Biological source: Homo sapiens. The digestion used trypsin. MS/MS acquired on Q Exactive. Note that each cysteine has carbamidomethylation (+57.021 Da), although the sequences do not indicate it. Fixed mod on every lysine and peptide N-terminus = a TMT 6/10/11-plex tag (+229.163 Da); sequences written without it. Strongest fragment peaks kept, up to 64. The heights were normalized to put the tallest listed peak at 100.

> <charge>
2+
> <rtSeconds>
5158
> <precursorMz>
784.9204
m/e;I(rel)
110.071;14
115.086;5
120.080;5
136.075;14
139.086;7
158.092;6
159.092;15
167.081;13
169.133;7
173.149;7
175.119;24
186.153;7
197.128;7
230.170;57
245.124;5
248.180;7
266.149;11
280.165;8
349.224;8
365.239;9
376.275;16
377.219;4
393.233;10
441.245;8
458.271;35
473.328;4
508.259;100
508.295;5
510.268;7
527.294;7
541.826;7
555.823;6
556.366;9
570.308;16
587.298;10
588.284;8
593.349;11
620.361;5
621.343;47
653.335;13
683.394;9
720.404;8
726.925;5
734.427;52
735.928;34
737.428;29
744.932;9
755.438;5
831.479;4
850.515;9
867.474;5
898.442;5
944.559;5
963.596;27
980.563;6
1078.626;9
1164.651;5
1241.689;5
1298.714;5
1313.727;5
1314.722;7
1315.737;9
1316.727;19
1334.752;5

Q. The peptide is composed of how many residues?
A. Residue count: 11.

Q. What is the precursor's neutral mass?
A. 1567.826 Da, the result of (m/z minus 1.00728) times 2.

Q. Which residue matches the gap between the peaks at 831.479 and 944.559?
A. The distance between the peaks is 113.080, which fits the residue mass of leucine or isoleucine (L/I), 113.084.

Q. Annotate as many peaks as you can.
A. 175.119 [y1+ +R], 458.271 [y4+ +PVS], 393.233 [b1+ +Y], 508.259 [b2+ +D], 621.343 [b3+ +I], 734.427 [b4+ +L], 831.479 [b5+ +P], 944.559 [b6+ +L], 158.092 [y1-NH3+], 245.124 [y2-NH3+], 441.245 [y4-NH3+], 527.294 [y5-H3PO4+], 737.428 [y7-H3PO4+], 850.515 [y8-H3PO4+], 963.596 [y9-H3PO4+], 1078.626 [y10-H3PO4+], 365.239 [a1+], 593.349 [a3+], 735.928 [parent-H3PO4++], 169.133 [PV-CO internal], 197.128 [PV internal], 136.075 [immonium Y], 230.170 [tag ion]

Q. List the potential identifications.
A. YDILPLS[Phospho]PVSR [0.99]